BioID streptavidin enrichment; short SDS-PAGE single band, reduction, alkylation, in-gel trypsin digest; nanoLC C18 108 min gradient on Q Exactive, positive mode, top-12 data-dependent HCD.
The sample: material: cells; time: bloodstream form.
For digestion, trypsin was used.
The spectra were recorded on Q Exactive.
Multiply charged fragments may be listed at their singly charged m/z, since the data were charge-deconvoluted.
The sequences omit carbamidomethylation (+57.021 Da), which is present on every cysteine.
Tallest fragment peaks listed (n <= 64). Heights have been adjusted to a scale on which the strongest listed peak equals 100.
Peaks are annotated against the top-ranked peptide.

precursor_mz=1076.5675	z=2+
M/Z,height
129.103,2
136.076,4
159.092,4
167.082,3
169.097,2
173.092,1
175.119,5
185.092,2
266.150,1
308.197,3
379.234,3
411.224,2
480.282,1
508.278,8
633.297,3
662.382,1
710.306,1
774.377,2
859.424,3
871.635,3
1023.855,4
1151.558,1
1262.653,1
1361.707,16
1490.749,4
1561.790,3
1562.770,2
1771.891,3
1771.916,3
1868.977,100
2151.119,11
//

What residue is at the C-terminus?
Arginine, i.e. R.

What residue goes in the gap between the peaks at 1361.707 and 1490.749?
Subtraction gives 129.042, which matches the residue mass of glutamate (E) (129.043).

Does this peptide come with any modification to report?
No modifications to list.

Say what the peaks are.
175.119 [y1], 710.306 [y5], 1151.558 [y9], 1361.707 [y11], 1490.749 [y12], 1561.790 [y13], 1771.916 [y15], 1868.977 [y16], 185.092 [b2], 662.382 [b7], 167.082 [b2-H2O], 266.150 [b3-H2O], 308.197 [internal-PPI], 379.234 [internal-PPIA], 411.224 [internal-PIAE], 508.278 [internal-PPIAE], 136.076 [immonium Y]

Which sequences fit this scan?
PSVPPIAEPISQLLQYEDR [confident, 99%]

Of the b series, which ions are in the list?
b2 and b7.

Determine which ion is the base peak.
The peak at m/z 1868.977 is assigned to y16, which represents the last 16 residues (PPIAEPISQLLQYEDR), charge 1+.